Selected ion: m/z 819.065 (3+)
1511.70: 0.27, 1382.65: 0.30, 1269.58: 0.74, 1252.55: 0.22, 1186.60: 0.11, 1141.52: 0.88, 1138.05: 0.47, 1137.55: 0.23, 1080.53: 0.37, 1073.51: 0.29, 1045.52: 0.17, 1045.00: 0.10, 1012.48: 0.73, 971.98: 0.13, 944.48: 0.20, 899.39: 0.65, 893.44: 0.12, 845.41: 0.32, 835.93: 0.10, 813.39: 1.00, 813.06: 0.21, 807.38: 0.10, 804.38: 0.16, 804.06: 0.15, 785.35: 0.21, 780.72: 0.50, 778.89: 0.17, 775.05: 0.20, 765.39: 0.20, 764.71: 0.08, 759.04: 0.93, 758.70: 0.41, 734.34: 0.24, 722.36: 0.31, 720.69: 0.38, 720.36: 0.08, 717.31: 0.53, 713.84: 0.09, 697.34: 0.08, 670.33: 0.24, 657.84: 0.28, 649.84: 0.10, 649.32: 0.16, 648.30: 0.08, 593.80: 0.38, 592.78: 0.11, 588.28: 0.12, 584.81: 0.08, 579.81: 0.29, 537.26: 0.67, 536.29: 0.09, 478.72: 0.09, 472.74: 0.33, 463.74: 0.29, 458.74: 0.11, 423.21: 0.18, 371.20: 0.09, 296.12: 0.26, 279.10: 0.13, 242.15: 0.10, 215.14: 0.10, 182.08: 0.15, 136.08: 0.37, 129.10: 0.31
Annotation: 182.08 (y1 +Y), 296.12 (y2 +N), 670.33 (y5 +RFA), 785.35 (y6 +D), 899.39 (y7 +N), 1012.48 (y8 +L), 1141.52 (y9 +E), 1269.58 (y10 +Q), 1382.65 (y11 +L), 1511.70 (y12 +E), 588.28 (b5), 717.31 (b6 +E), 845.41 (b7 +K), 423.21 (b7^2+), 944.48 (b8 +V), 472.74 (b8^2+), 1073.51 (b9 +E), 537.26 (b9^2+), 1186.60 (b10 +L), 593.80 (b10^2+), 657.84 (b11^2+ +Q), 722.36 (b12^2+ +E), 778.89 (b13^2+ +L), 835.93 (b14^2+ +N), 1080.53 (b18^2+), 1137.55 (b19^2+ +N), 279.10 (y2-NH3), 1252.55 (y10-NH3), 463.74 (b8-H2O^2+), 584.81 (b10-H2O^2+), 649.32 (b11-NH3^2+), 713.84 (b12-NH3^2+), 1045.52 (a9), 813.06 (parent-H2O^3+), 813.39 (parent-NH3^3+), 242.15 (int. LQ), 136.08 (Imm-Y), 1138.05 (b19^2+ M+1)
Leading candidate: NTRTN[+0.9840]EKVELQELNDRFANY
Certainty: strong
Runners-up: N[+0.9840]TRTNEKVELQELNDRFANY (very weak)
Chemical formula: C104H163N31O38
Calculated mass: 2454.1775 Da
Protein's organism: Homo sapiens
Observed mass: 2454.173 Da
Order not shown by the fragments: N1-N5, R16-A18

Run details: The specimen is from Homo sapiens. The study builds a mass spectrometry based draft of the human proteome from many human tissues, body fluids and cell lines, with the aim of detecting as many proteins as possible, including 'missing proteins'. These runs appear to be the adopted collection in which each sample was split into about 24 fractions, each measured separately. Fragmentation was carried out by HCD.